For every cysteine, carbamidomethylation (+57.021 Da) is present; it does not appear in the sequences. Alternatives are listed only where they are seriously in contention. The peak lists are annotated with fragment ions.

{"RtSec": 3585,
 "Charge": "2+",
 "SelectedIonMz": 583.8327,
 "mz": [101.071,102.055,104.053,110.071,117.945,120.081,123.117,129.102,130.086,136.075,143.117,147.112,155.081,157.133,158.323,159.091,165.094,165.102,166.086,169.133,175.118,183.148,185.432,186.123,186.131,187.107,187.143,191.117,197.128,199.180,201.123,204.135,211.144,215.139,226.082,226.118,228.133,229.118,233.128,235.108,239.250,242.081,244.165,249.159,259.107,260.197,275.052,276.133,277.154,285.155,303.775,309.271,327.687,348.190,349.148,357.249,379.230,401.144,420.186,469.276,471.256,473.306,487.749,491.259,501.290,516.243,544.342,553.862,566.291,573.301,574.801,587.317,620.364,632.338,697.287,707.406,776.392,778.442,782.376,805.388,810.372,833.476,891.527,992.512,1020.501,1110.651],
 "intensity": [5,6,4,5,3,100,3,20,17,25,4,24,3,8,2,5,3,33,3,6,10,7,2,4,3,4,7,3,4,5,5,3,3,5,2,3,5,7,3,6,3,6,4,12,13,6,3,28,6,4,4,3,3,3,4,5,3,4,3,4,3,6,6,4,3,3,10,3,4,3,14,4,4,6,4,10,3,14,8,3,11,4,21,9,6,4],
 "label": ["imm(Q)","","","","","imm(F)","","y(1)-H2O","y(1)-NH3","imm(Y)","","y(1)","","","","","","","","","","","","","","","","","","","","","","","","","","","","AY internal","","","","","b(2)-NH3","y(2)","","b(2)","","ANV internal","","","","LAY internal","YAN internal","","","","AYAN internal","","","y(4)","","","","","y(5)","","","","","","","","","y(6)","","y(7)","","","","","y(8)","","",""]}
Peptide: FQLAYANVLK, 99%
PTMs: none | Theoretical neutral mass: 1165.6495 Da | Error: +1.1 ppm | Intensity explained: 48% | Measured neutral mass: 1165.651 Da

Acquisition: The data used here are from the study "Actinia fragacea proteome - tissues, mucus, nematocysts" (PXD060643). The sample is from Actinia fragacea. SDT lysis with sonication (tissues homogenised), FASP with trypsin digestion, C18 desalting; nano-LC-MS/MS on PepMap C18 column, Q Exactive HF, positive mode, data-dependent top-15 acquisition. Experimental condition: material: nematocysts; extract: SDT buffer protein extract, trypsin digest. Digest: trypsin. Instrument of acquisition: Q Exactive HF.